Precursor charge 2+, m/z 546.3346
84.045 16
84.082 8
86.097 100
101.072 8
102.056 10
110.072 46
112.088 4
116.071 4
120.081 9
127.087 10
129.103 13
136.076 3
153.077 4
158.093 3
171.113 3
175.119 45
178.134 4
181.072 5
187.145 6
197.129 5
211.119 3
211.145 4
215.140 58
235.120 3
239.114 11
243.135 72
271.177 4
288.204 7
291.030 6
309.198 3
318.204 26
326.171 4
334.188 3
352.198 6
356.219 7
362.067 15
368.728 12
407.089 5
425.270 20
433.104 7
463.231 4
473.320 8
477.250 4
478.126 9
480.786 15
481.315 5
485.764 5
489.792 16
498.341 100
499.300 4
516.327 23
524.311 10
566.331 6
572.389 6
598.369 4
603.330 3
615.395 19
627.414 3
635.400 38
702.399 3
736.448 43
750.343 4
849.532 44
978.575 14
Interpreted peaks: y1 +R at 175.12, y2 +I at 288.20, y4 +PL at 498.34, y5 +H at 635.40, y5(2+) at 318.20, y6 +T at 736.45, y6(2+) at 368.73, y7 +L at 849.53, y7(2+) at 425.27, y8 +E at 978.58, y8(2+) at 489.79, b2 +IE at 243.14, b3 +L at 356.22, y1-NH3 at 158.09, y2-NH3 at 271.18, y4-NH3 at 481.32, y8-H2O(2+) at 480.79, a2 at 215.14, internal-TH-CO at 211.12, internal-PL at 211.15, internal-HP at 235.12, internal-TH at 239.11, internal-LTH-H2O at 334.19, internal-LTH at 352.20, Imm-E-H2O at 84.05, Imm-L/I at 86.10, Imm-E at 102.06, Imm-H at 110.07, Imm-R-NH3 at 112.09
Suggested sequence: IELTHPLIR
Match confidence: possible
Other contenders: IELTHPLLR - possible

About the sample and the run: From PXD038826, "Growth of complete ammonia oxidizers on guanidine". The sample material stems from Candidatus Nitrospira inopinata. Proteolysis: trypsin. Instrument used: Q Exactive HF. Fragmentation used: HCD.